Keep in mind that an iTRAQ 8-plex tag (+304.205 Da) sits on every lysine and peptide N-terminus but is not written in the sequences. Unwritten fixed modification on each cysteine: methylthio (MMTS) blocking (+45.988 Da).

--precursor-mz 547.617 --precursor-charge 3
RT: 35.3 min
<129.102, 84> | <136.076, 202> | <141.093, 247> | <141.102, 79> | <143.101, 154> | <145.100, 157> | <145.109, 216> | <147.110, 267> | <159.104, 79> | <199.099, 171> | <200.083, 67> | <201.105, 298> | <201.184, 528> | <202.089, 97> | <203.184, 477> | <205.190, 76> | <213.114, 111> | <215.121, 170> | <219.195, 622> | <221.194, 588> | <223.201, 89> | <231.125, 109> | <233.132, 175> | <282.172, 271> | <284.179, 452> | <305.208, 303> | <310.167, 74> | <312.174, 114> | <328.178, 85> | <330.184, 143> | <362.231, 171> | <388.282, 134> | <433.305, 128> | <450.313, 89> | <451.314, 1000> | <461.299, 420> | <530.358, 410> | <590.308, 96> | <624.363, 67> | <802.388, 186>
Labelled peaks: y5 = 590.308 | y7 +PD = 802.388 | b1 +G = 362.231 | b2 +V = 461.299 | b3 +Y = 624.363 | a2 = 433.305 | Y immonium = 136.076
Hits:
* GVYSQPDNIMGR (90%)
PTMs: only the fixed ones
Cleavages seen: 5 of 11
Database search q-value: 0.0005
Neutral mass: 1639.829 Da

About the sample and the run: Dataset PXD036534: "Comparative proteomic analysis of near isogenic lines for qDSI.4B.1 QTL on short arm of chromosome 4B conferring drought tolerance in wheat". Species of origin: Triticum aestivum. Experimental condition: strain: near-isogenic line pair qDSI.4B.1-8; material: flag leaf; time: 7 days after anthesis; fraction: 8. Proteolysis: trypsin. Instrument used: Q Exactive HF.